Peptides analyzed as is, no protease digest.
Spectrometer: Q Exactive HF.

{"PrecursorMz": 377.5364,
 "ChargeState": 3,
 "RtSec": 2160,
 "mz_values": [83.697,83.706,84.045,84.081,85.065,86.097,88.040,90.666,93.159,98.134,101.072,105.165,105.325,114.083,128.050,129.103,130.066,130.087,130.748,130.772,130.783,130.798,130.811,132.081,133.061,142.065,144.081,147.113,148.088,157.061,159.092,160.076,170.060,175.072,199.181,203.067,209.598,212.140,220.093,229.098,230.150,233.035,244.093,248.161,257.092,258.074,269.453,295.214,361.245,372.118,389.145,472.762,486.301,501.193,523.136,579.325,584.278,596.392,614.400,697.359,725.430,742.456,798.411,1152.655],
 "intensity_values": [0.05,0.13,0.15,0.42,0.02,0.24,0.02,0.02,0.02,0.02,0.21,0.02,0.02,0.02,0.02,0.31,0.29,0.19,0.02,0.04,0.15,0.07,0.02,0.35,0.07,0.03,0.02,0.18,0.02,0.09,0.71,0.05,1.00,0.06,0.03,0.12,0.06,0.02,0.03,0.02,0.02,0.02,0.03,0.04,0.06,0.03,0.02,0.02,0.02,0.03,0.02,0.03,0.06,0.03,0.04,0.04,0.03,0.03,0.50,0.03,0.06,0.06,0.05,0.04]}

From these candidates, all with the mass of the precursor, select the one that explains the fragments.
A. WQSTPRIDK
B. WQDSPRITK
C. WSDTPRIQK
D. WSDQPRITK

Best fit: D
For the b and y ions, the match counts are 2 for A, 5 for B, 4 for C and 7 for D.

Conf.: almost certain, 99%
Peak labels: 84.045 Imm-Q-NH3; 84.081 Imm-K-NH3; 86.097 Imm-L/I; 88.040 Imm-D; 101.072 Imm-Q; 129.103 y1-H2O; 130.087 y1-NH3; 147.113 y1; 159.092 Imm-W; 230.150 y2-H2O; 248.161 y2; 361.245 y3; 389.145 b3; 472.762 y8++; 596.392 y5-H2O; 614.400 y5; 725.430 y6-NH3; 742.456 y6